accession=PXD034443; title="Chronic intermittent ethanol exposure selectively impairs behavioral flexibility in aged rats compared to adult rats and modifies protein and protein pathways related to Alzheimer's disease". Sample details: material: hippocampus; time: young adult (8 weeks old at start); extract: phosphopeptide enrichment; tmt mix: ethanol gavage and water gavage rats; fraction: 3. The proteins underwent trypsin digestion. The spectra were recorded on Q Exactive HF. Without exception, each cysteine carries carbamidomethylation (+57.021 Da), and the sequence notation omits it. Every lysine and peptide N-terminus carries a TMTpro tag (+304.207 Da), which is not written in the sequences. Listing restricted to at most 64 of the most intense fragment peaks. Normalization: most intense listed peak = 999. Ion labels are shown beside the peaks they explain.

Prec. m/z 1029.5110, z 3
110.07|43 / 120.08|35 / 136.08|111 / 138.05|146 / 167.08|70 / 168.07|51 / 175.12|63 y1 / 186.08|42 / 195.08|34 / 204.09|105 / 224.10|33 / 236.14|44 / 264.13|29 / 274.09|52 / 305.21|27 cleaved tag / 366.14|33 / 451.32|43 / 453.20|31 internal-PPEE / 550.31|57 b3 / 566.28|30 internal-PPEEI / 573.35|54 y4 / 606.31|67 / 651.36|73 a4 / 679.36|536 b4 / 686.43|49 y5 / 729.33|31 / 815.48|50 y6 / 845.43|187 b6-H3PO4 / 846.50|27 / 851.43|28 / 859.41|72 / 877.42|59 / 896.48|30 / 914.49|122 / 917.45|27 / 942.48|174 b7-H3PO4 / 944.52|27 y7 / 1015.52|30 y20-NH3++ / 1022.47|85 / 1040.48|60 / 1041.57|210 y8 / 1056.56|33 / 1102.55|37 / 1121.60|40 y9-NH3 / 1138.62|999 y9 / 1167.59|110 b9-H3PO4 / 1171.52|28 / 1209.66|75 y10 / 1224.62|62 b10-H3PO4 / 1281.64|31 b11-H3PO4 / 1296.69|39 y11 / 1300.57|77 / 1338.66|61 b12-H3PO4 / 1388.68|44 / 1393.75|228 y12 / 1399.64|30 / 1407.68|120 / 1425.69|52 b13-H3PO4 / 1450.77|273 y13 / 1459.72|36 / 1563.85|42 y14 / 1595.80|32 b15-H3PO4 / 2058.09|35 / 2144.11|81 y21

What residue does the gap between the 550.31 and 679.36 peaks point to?
The step is 129.05; glutamate (E) has residue mass 129.04 and matches it.

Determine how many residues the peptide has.
It has 27 residues.

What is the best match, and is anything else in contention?
TGSEPS[+79.9663]PPQGGGSLGPSAPPEEIWVLR
Estimated confidence: high